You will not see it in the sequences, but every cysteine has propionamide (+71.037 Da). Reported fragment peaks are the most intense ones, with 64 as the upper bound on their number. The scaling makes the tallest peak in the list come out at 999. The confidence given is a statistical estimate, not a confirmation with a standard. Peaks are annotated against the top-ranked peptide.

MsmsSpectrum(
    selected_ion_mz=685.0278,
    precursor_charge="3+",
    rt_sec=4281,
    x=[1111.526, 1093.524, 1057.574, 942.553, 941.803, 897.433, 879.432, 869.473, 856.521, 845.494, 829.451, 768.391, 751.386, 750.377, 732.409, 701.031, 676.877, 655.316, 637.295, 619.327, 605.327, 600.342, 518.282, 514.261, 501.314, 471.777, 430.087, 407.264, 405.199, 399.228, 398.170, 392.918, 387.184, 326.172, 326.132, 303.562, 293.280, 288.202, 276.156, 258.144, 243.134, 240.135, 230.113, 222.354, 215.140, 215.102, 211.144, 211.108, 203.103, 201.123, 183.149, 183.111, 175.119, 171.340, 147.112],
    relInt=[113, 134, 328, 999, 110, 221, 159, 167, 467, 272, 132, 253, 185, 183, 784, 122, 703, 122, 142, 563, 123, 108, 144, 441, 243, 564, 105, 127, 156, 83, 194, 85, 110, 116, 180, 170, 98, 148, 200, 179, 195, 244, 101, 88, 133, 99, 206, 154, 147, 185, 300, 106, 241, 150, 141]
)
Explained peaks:
147.112,y1
276.156,y2
405.199,y3
203.103,y3²⁺
518.282,y4
619.327,y5
732.409,y6
845.494,y7
942.553,y8
471.777,y8²⁺
1057.574,y9
258.144,b2
211.108,b3²⁺
655.316,b5
768.391,b6
897.433,b7
1111.526,b9
387.184,y3-H2O
240.135,b2-H2O
637.295,b5-H2O
750.377,b6-H2O
879.432,b7-H2O
1093.524,b9-H2O
183.149,internal PL-CO
211.144,internal PL
215.102,internal VD
215.140,internal LT
243.134,internal IE
326.172,internal DPL
398.170,internal YYA
Potential peptides:
- EKYYAIEVDPLLTIEEK, probability 99%
Modified residues: none | Intensity explained: 62% | Bonds covered: 14 of 16 | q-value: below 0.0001 | Source protein: 5'-nucleotidase (NT5C3A, A0AAA9TWP9)

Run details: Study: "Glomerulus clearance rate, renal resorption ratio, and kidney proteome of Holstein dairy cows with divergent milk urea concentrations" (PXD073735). The origin of the sample is Bos taurus. The sample: strain: German Holstein; material: kidney cortex and medulla; medium: total mixed ration, 15% crude protein. The peptides result from digestion with trypsin. MS used: Q Exactive HF.